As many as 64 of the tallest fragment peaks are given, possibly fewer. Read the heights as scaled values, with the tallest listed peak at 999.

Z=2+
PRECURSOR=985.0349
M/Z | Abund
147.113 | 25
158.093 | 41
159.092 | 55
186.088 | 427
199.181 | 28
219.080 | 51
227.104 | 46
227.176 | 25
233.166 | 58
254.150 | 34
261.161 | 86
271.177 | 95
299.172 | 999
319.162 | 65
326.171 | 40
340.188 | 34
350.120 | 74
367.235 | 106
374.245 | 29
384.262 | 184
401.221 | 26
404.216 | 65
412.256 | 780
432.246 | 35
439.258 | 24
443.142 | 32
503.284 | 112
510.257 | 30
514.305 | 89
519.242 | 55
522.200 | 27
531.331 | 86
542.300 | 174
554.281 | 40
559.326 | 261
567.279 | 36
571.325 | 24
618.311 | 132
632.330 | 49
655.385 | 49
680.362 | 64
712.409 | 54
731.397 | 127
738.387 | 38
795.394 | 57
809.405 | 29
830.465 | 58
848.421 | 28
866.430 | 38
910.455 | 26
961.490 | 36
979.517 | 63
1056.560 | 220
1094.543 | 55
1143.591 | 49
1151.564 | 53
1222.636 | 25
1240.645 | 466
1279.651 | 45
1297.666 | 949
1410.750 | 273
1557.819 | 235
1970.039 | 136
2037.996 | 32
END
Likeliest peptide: [+57.0215]-AGLIFIGPSPEVIDALGDK [leaning]
Observed mass: 1968.055 Da
Peak annotations: y1+ (147.113); a2+ (158.093); b2+ (186.088); int. LI-CO (199.181); int. PE (227.104); int. LI (227.176); int. IF-CO (233.166); int. IF (261.161); a3+ (271.177); b3+ (299.172); y3+ (319.162); int. PEV (326.171); int. LIF (374.245); a4+ (384.262); b4+ (412.256); y4+ (432.246); int. PEVI (439.258); y5+ (503.284); int. PSPEV (510.257); a5+ (531.331); int. PEVID (554.281); b5+ (559.326); y6+ (618.311); y7+ (731.397); y8+ (830.465); y10+ (1056.560); y11+ (1143.591); y12-H2O+ (1222.636); y12+ (1240.645); y13-H2O+ (1279.651); y13+ (1297.666); y14+ (1410.750); y15+ (1557.819)

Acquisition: The origin of the sample is Sordaria macrospora. Sample details: material: mycelium; medium: Sordaria Westergaard's medium with 50 nM biotin and 40 mg/L arginine; time: 4 days growth; treatment: biotin boost 10 µM, 30 min; extract: biotin affinity purification (Strep-Tactin). Enzyme used for proteolysis: trypsin. The mass spectrometer was Q Exactive HF. Peaks come from MaxQuant's processed lists, in which most multiply charged fragments are given as 1+.